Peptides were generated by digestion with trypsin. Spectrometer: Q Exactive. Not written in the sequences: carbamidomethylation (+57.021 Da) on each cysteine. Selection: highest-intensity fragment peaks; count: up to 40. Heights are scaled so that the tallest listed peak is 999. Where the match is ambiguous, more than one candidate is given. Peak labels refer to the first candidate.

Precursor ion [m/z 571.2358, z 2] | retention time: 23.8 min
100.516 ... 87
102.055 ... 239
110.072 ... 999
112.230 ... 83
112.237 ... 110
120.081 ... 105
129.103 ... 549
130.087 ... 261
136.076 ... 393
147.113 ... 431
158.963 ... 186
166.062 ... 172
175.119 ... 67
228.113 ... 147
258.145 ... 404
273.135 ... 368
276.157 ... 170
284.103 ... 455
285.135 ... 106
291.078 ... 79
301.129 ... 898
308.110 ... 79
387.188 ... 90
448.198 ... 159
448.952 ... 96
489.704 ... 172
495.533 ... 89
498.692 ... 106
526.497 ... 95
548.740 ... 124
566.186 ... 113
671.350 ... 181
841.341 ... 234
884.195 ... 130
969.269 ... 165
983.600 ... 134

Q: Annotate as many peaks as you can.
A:
m/z 102.06: imm(E)
m/z 110.07: imm(H)
m/z 120.08: imm(F)
m/z 129.10: y(1)-H2O
m/z 130.09: y(1)-NH3
m/z 136.08: imm(Y)
m/z 147.11: y(1)
m/z 258.15: y(2)-H2O
m/z 273.14: a(2)
m/z 276.16: y(2)
m/z 285.14: int HF
m/z 301.13: b(2)
m/z 387.19: y(3)-H2O
m/z 448.20: b(3)
m/z 489.70: y(7)^2
m/z 841.34: y(6)

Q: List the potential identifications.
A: YHFCEEEK 99%

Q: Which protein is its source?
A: Hemerythrin (TPE_2146, S5ZW94, Treponema pedis), residues 67 to 74.